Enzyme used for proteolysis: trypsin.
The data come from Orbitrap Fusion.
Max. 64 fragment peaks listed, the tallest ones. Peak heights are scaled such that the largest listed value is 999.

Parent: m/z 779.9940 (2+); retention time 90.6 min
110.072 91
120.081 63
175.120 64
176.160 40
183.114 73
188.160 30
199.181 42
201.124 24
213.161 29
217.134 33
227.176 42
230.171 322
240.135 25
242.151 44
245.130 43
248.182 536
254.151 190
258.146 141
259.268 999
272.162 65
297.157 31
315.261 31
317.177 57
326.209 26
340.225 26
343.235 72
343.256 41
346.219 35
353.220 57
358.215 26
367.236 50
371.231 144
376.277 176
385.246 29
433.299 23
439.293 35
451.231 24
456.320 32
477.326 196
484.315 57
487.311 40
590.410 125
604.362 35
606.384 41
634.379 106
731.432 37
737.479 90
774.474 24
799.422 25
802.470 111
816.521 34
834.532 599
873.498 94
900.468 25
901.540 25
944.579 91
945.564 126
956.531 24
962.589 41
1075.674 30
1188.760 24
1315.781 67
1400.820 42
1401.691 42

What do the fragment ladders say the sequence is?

The precursor is at m/z 779.9940, its charge is 2+, and its neutral mass is 1557.973 Da.

y ladder from the C-terminus, baseline water + proton = 19.018:
y1 376.277: +357.259 = K(+229.16)
y2 477.326: +101.049 = T
y3 590.410: +113.084 = L/I
y4 737.479: +147.069 = F
y5 834.532: +97.053 = P
y6 962.589: +128.057 = Q
y7 1075.674: +113.085 = L/I
y8 1188.760: +113.086 = L/I
Spacing between the final y ion and MH+: 370.22 = an unassigned stretch

b series read N-terminus first; origin at a proton (1.007):
b2 201.124: +200.117 = a gap (could be L/I + S, or T + V, in either order)
b3 272.162: +71.038 = A
b4 371.231: +99.069 = V
b5 484.315: +113.084 = L/I

Combined: {200.117}AVLLQPFLTK(+229.16). These steps give only the mass of each gap. L is written for L/I.

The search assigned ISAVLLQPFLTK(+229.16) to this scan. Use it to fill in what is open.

Gap 200.117 -> IS (200.116)
The peptide's calculated mass is 1557.970 Da.

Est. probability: 99%
Assignments: 376.28: y1; 477.33: y2; 590.41: y3; 737.48: y4; 834.53: y5; 962.59: y6; 1075.67: y7; 1188.76: y8; 201.12: b2; 272.16: b3; 371.23: b4; 484.32: b5; 816.52: y5-H2O; 944.58: y6-H2O; 945.56: y6-NH3; 183.11: b2-H2O; 254.15: b3-H2O; 353.22: b4-H2O; 343.24: a4; 456.32: a5; 240.14: internal SAV-H2O; 258.15: internal SAV; 358.22: internal PFL; 120.08: imm(F); 230.17: intact tag